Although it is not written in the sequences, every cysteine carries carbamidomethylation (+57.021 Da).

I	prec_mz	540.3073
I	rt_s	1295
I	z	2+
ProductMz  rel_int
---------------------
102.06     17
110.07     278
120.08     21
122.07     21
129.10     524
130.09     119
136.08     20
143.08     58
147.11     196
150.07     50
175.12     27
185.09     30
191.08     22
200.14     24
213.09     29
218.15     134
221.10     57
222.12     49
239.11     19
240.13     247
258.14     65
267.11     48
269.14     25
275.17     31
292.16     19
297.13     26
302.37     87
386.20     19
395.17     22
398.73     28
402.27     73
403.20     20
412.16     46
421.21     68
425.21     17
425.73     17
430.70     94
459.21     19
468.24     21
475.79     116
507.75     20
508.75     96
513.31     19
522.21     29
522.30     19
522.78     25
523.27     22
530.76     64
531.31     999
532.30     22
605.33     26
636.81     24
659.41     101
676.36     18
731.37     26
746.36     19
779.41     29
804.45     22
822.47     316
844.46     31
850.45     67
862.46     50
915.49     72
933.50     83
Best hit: EKYKEALAK (0.99)
Modified residues: none
Monoisotopic mass: 1078.6023 Da
Precursor mass error: -2.0 ppm
Share of listed intensity explained: 45%
Backbone bonds with an ion: 6 of 8
Organism: Homo sapiens
Order taken from the database: K4-E5, A6-L7
Assignments:
102.06,a1
129.10,y1-H2O
130.09,y1-NH3
136.08,imm. Y
147.11,y1
200.14,y2-H2O
218.15,y2
240.13,b2-H2O
258.14,b2
292.16,internal KY
402.27,y4
403.20,b3-H2O
421.21,b3
475.79,y8^2+
659.41,y6
731.37,b6-H2O
822.47,y7
844.46,b7-H2O
915.49,b8-H2O
933.50,b8

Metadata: This sample is of Homo sapiens origin. Proteins were digested with trypsin. Fragmentation = HCD.